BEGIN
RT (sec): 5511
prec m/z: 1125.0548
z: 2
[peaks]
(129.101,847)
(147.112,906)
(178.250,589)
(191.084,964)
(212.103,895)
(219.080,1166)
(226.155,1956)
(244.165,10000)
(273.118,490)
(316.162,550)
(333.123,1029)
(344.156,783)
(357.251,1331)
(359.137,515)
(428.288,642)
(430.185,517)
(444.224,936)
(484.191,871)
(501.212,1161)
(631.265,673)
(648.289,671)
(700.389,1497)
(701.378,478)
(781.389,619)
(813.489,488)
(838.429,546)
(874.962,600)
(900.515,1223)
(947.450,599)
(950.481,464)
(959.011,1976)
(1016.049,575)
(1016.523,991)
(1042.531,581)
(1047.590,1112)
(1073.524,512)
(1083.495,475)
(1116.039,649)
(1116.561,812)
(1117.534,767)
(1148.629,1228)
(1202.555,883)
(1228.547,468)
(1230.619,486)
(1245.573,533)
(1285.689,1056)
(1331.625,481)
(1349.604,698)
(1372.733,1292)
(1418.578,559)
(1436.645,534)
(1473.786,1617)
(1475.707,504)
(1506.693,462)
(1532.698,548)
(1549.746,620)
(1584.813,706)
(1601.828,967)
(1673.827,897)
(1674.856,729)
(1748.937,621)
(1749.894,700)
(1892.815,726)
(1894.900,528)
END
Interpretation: SMNPAFQTSHTFSIGSQALPK - 99%
Mods: none
Monoisotopic mass: 2248.0947 Da
Error: +0.2 ppm
Explained intensity: 71%
Bond coverage: 16 of 20
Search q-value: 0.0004
Measured neutral mass: 2248.095 Da
Peptide ends: one end was not made by the enzyme
Assigned peaks: y1 147.112 | y2 244.165 | y3 357.251 | y4 428.288 | y7 700.389 | y8 813.489 | y9 900.515 | y10 1047.590 | y11 1148.629 | y12 1285.689 | y13 1372.733 | y14 1473.786 | y15 1601.828 | y16++ 874.962 | y18++ 959.011 | b2 219.080 | b3 333.123 | b5 501.212 | b6 648.289 | b12 1349.604 | b13 1436.645 | y1-H2O 129.101 | y2-H2O 226.155 | y15-NH3 1584.813 | y18-NH3++ 950.481 | b5-NH3 484.191 | b6-NH3 631.265 | b14-NH3 1532.698 | a2 191.084 | prec-H2O++ 1116.039 | prec-NH3++ 1116.561 | internal-NP 212.103 | internal-GSQ 273.118 | internal-GSQA 344.156 | internal-PAFQ 444.224

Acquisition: Experimental condition: organism: Saccharomyces cerevisiae. Digest: trypsin. Fragmentation mode: HCD.